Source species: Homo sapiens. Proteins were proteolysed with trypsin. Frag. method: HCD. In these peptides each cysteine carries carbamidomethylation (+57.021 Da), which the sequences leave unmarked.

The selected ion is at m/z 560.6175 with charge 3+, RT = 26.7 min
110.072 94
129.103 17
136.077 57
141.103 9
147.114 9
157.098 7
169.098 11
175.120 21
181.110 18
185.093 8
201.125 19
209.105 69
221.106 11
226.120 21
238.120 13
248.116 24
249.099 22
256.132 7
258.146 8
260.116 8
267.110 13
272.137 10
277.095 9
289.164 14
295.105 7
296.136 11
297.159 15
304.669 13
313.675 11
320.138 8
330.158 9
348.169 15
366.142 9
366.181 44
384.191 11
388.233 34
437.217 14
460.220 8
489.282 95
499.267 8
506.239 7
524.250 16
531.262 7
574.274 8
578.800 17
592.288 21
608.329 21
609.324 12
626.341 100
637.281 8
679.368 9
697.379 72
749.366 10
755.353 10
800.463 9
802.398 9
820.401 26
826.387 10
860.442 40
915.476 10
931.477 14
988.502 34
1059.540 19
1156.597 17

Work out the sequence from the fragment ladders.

Precursor record: m/z 560.6175 | charge 3+ | neutral mass 1678.831 Da.

y ions: C-terminus first, starting mass water plus a proton (19.018):
y1 175.120: +156.102 = R
y2 289.164: +114.044 = N
y3 388.233: +99.069 = V
y4 489.282: +101.049 = T
y5 626.341: +137.059 = H
y6 697.379: +71.038 = A
y7 860.442: +163.063 = Y
y8 931.477: +71.035 = A
y9 988.502: +57.025 = G
y10 1059.540: +71.038 = A
y11 1156.597: +97.057 = P
Last y ion to whole peptide (MH+): 523.24 = a gap of unknown composition

b-ion series, N-terminus onward, starting at 1.007 (a proton):
b(n) 366.181: +365.174 = a gap of unknown composition
b(n) 437.217: +71.036 = A
b(n) 524.250: +87.033 = S
b(n) 749.366: +225.116 = a gap that may be P + Q (this step gives no order)
b(n) 820.401: +71.035 = A

What the steps support is [gap 365.174]ASPAGAYAHTVNR; they leave the rest open.

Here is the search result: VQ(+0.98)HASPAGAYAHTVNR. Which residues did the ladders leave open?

365.174: VQ(+0.98)H, 365.170 by calculation
Peptide mass: 1678.818 Da (calculated).

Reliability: confident, 99%
Interpreted peaks:
- imm(H), 110.072
- imm(Y), 136.077
- int PA-CO, 141.103
- int SP-CO, 157.098
- int PA, 169.098
- y1, 175.120
- int HA-CO, 181.110
- int SP, 185.093
- a2, 201.125
- int HA, 209.105
- int PAG, 226.120
- int ASP-H2O, 238.120
- int ASP, 256.132
- int Q(+0.98)H, 267.110
- y2-NH3, 272.137
- y2, 289.164
- int HAS, 296.136
- int PAGA, 297.159
- y5-H2O 2+, 304.669
- y5 2+, 313.675
- b3-H2O, 348.169
- b3, 366.181
- y3, 388.233
- b4, 437.217
- int PAGAY, 460.220
- y4, 489.282
- b5-H2O, 506.239
- b5, 524.250
- int PAGAYA, 531.262
- y11 2+, 578.800
- y5-H2O, 608.329
- y5, 626.341
- y6-H2O, 679.368
- y6, 697.379
- b8, 749.366
- b9, 820.401
- y7, 860.442
- y8, 931.477
- y9, 988.502
- y10, 1059.540
- y11, 1156.597